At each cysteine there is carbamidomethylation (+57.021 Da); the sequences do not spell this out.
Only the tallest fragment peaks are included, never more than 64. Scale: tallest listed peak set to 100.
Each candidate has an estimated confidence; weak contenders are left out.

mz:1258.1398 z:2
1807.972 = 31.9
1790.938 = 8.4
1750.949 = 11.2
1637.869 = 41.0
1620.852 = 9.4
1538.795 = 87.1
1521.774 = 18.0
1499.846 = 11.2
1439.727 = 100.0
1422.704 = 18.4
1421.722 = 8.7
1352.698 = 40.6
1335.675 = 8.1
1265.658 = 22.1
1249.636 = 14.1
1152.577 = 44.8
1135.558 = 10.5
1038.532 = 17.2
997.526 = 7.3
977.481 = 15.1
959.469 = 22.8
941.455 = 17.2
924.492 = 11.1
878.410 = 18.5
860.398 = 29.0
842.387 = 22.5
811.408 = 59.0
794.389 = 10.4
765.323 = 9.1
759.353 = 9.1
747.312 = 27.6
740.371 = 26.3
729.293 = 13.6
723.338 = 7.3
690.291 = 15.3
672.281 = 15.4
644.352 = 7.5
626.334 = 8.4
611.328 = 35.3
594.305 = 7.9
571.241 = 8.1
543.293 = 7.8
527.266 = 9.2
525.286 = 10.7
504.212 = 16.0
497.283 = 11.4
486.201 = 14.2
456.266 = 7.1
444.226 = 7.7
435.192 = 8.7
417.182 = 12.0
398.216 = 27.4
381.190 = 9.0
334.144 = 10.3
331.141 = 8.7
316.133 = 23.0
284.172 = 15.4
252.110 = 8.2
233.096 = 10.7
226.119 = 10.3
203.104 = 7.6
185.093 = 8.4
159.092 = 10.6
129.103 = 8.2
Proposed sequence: TTMTSWGLVVSSINNIAENVNHK (confident)
Formula: C108H175N31O36S; Matched intensity: 83%; Bonds covered: 20 of 22; Source protein: Cobalamin binding intrinsic factor (CBLIF, P27352); Species: Homo sapiens; Neutral mass: 2514.265 Da
Peak identities: 129.103 is y(1)-H2O, 159.092 is imm. W, 185.093 is b(2)-H2O, 203.104 is b(2), 233.096 is internal-TM, 252.110 is internal-NH, 284.172 is y(2), 316.133 is b(3)-H2O, 331.141 is internal-SWG, 334.144 is b(3), 381.190 is y(3)-NH3, 398.216 is y(3), 417.182 is b(4)-H2O, 435.192 is b(4), 444.226 is internal-SWGL, 497.283 is y(4), 504.212 is b(5)-H2O, 594.305 is y(5)-NH3, 611.328 is y(5), 690.291 is b(6)-H2O, 723.338 is y(6)-NH3, 740.371 is y(6), 747.312 is b(7)-H2O, 765.323 is b(7), 811.408 is y(7), 860.398 is b(8)-H2O, 878.410 is b(8), 924.492 is y(8), 959.469 is b(9)-H2O, 977.481 is b(9), 997.526 is y(18)++, 1038.532 is y(9), 1135.558 is y(10)-NH3, 1152.577 is y(10), 1265.658 is y(11), 1335.675 is y(12)-NH3, 1352.698 is y(12), 1421.722 is y(13)-H2O, 1422.704 is y(13)-NH3, 1439.727 is y(13), 1521.774 is y(14)-NH3, 1538.795 is y(14), 1620.852 is y(15)-NH3, 1637.869 is y(15), 1750.949 is y(16), 1790.938 is y(17)-NH3, 1807.972 is y(17)

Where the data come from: Derived from Homo sapiens. Frag. method: HCD.